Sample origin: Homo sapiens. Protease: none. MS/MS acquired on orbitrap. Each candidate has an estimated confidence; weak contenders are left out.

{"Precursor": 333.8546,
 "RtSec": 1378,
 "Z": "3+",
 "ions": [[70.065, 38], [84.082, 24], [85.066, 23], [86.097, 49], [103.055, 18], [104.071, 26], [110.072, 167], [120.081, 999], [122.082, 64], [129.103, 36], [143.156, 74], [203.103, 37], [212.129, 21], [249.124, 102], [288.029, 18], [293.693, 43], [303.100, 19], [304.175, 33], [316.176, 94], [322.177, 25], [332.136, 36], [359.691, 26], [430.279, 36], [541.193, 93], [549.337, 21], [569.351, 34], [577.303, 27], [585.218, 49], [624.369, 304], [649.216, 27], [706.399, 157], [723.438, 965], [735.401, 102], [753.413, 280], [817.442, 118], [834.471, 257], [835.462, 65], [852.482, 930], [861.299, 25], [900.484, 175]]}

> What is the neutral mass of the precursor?
Evaluating 3 × (m/z − 1.00728) gives 998.542 Da.

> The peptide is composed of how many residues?
Residues: 8.

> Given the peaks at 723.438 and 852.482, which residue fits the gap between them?
A difference of 129.044 is observed; it matches glutamate (E), residue mass 129.043.

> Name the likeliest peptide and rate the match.
FEHRVRGV 0.98

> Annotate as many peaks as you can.
- imm(F), 120.081
- y6, 723.438
- y7, 852.482
- y7-H2O, 834.471
- imm(H), 110.072
- y6-NH3, 706.399
- a2, 249.124
- y7-NH3, 835.462
- y5²⁺, 293.693
- y4, 430.279
- y5-NH3, 569.351
- internal-HRVR, 549.337

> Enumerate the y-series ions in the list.
y4, y5, y6 and y7.

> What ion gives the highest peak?
It is imm(F) at m/z 120.081: the immonium ion of phenylalanine.